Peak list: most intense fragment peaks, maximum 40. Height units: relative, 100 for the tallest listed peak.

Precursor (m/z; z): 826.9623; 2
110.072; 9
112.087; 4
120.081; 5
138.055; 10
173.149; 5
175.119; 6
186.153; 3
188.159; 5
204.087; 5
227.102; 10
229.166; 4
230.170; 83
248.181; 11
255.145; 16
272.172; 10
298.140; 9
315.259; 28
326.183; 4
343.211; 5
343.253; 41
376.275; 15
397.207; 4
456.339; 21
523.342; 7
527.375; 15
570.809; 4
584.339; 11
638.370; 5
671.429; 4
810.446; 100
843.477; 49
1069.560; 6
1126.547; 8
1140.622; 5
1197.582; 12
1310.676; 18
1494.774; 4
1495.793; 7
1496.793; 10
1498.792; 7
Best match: (tmt)-ILAGSGDPEAVAAPR (prob. 99%)
Theoretical neutral mass: 1651.9096 Da | Error: +0.3 ppm | Cleavages seen: 10 of 14 | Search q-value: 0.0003 | Residues whose order the peaks leave open: G4-S5, G6-D7, P8-E9, V11-A12
Interpreted peaks: {"175.119": "y1+", "272.172": "y2+", "343.211": "y3+", "810.446": "y8+", "1126.547": "y12+", "1197.582": "y13+", "1310.676": "y14+", "343.253": "b1+", "456.339": "b2+", "527.375": "b3+", "671.429": "b5+", "843.477": "b7+", "1069.560": "b9+", "1140.622": "b10+", "255.145": "y2-NH3+", "326.183": "y3-NH3+", "315.259": "a1+", "227.102": "int. PE", "298.140": "int. PEA", "397.207": "int. PEAV", "112.087": "imm(R-NH3)", "230.170": "cleaved tag"}

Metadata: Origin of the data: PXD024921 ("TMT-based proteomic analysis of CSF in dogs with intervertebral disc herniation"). In terms of species, the sample is from Canis lupus familiaris. Sample conditions: material: cerebrospinal fluid; multiplexed groups: intervertebral disc herniation and healthy control, with pooled internal standard. Cleaved with trypsin. Mass spectrometer used: Q Exactive Plus.